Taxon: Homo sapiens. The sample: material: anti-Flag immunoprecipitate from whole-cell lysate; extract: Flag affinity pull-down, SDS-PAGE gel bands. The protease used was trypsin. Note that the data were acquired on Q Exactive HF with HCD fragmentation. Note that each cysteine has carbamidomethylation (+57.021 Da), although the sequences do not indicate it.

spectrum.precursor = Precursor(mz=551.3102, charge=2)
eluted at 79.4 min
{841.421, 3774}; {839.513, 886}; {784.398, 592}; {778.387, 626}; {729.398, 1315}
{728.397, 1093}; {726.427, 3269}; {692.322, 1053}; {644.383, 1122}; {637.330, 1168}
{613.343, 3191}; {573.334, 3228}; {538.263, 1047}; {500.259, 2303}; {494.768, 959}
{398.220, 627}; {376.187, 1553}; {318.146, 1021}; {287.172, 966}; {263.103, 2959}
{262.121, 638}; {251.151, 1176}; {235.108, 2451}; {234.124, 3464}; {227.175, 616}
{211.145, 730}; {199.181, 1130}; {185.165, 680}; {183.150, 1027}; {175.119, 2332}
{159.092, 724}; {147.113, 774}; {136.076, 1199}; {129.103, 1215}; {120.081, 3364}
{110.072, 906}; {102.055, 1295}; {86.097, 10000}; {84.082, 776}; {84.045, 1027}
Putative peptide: DFIILGNGPR, probability 99%
Molecular formula: C50H80N14O14
Calculated mass: 1100.5978 Da
Precursor error: +7.3 ppm
Share of listed intensity explained: 50%
Bond coverage: 5 of 9
Source protein: Zinc finger protein 462 (ZNF462, Q96JM2)
Precursor neutral mass: 1100.606 Da
Order not fixed by the main ion series: D1-F2, G6-P9
Assigned peaks: y(1) +R (175.119) | y(5) (500.259) | y(6) +L (613.343) | y(7) +I (726.427) | y(8) +I (839.513) | b(2) +DF (263.103) | b(3) +I (376.187) | a(2) (235.108) | int(II-CO) (199.181) | int(II) (227.175) | imm(L/I) (86.097) | imm(F) (120.081)